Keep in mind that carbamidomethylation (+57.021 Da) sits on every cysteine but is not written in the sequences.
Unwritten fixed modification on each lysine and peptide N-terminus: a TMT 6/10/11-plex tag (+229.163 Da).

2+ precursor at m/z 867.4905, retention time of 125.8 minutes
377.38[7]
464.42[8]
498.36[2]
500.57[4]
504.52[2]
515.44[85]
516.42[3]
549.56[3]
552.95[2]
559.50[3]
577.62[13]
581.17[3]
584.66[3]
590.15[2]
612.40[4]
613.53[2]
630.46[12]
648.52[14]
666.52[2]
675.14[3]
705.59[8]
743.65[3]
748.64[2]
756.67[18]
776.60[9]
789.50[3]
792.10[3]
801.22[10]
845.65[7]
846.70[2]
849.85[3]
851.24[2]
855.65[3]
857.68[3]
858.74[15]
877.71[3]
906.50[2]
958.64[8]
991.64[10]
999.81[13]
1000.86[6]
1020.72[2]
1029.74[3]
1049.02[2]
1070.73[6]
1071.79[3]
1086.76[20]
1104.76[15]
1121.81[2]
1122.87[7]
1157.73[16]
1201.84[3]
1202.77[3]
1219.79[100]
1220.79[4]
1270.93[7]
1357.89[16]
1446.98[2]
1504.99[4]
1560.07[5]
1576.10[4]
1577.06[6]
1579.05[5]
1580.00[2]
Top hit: FSLAGATNLN(+0.98)GGLLR 0.99
Error: -0.6 ppm; Intensity explained: 74%; Protein match: Inter-alpha-trypsin inhibitor heavy chain H1 (Itih1, Q61702); Protein's organism: Mus musculus; Neutral mass: 1732.966 Da; Order not shown by the fragments: G11-L13
Fragment annotation: y5 = 515.44, y6 = 630.46, y7 = 743.65, y8 = 857.68, y9 = 958.64, y10 = 1029.74, y11 = 1086.76, y12 = 1157.73, y13 = 1270.93, y14 = 1357.89, b1 = 377.38, b2 = 464.42, b3 = 577.62, b4 = 648.52, b5 = 705.59, b6 = 776.60, b7 = 877.71, b8 = 991.64, b9 = 1104.76, b10 = 1219.79, b13 = 1446.98, b14 = 1560.07, y5-NH3 = 498.36, y6-H2O = 612.40, b3-H2O = 559.50, b10-H2O = 1201.84, a3 = 549.56, a6 = 748.64, precursor-H2O^2+ = 858.74, y5 isotope = 516.42, b10 isotope = 1220.79

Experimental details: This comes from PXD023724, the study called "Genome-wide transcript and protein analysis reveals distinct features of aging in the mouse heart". The biological material was derived from Mus musculus. Recorded for this sample: strain: Diversity Outbred; material: heart; mixed in run: 10 mice of ages 6, 12 and 18 months, both sexes. The digestion used trypsin. The peptide ions were fragmented by CID; the mass spectrometer was Orbitrap Fusion. Expect fragment mass errors of up to 0.5 m/z.